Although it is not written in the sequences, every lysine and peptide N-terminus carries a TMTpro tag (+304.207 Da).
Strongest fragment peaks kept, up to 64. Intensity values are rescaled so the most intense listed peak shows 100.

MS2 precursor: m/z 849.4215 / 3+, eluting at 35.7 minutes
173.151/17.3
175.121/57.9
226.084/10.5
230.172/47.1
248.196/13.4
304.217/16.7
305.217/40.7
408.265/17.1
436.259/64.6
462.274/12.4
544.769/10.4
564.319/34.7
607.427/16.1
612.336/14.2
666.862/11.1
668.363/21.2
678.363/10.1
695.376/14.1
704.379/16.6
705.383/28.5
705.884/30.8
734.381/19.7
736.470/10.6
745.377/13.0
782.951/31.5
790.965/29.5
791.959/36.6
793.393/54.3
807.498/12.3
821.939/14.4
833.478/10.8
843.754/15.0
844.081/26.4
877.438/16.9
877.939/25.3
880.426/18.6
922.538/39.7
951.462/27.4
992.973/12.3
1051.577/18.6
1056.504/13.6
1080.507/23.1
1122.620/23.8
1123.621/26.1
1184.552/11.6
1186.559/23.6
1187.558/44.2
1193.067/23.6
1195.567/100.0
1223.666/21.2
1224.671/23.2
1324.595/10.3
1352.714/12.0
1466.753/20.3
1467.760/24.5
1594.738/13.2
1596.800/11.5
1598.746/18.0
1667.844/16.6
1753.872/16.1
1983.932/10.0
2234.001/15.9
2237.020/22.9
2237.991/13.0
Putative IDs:
1. MQNDSAENETAEGEEKR (very strong, 99%)
Modifications: only the fixed ones | Molecular formula: C90[13C]14H170N26[15N]4O41S | Calculated mass: 2545.2212 Da | Precursor mass error: +8.4 ppm | Share of listed intensity explained: 48% | Protein's organism: Mus musculus | Neutral mass: 2545.243 Da | Residues the ladder does not order: G13-E14
Fragment assignments:
173.151/17.3 ?
175.121/57.9 y_1
226.084/10.5 ?
230.172/47.1 ?
248.196/13.4 ?
304.217/16.7 y_2++
305.217/40.7 tag ion
408.265/17.1 a_1
436.259/64.6 b_1
462.274/12.4 ?
544.769/10.4 ?
564.319/34.7 b_2
607.427/16.1 y_2
612.336/14.2 y_8++
666.862/11.1 ?
668.363/21.2 ?
678.363/10.1 b_3
695.376/14.1 ?
704.379/16.6 ?
705.383/28.5 ?
705.884/30.8 ?
734.381/19.7 ?
736.470/10.6 y_3
745.377/13.0 ?
782.951/31.5 ?
790.965/29.5 ?
791.959/36.6 ?
793.393/54.3 b_4
807.498/12.3 ?
821.939/14.4 ?
833.478/10.8 ?
843.754/15.0 parent-NH3+++
844.081/26.4 parent-NH3+++ 13C
877.438/16.9 y_13++
877.939/25.3 y_13++ 13C
880.426/18.6 b_5
922.538/39.7 y_5
951.462/27.4 b_6
992.973/12.3 ?
1051.577/18.6 y_6
1056.504/13.6 ?
1080.507/23.1 b_7
1122.620/23.8 y_7
1123.621/26.1 y_7 13C
1184.552/11.6 ?
1186.559/23.6 ?
1187.558/44.2 ?
1193.067/23.6 ?
1195.567/100.0 ?
1223.666/21.2 y_8
1224.671/23.2 y_8 13C
1324.595/10.3 ?
1352.714/12.0 y_9
1466.753/20.3 y_10
1467.760/24.5 y_10 13C
1594.738/13.2 ?
1596.800/11.5 ?
1598.746/18.0 ?
1667.844/16.6 ?
1753.872/16.1 y_13
1983.932/10.0 ?
2234.001/15.9 ?
2237.020/22.9 ?
2237.991/13.0 ?

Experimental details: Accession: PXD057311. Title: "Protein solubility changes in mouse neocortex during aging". The sample under study is from Mus musculus. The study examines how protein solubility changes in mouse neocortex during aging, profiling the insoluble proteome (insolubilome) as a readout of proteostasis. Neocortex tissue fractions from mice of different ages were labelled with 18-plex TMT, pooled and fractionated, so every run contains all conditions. Protease used: trypsin. Setup: Orbitrap Exploris 480, HCD.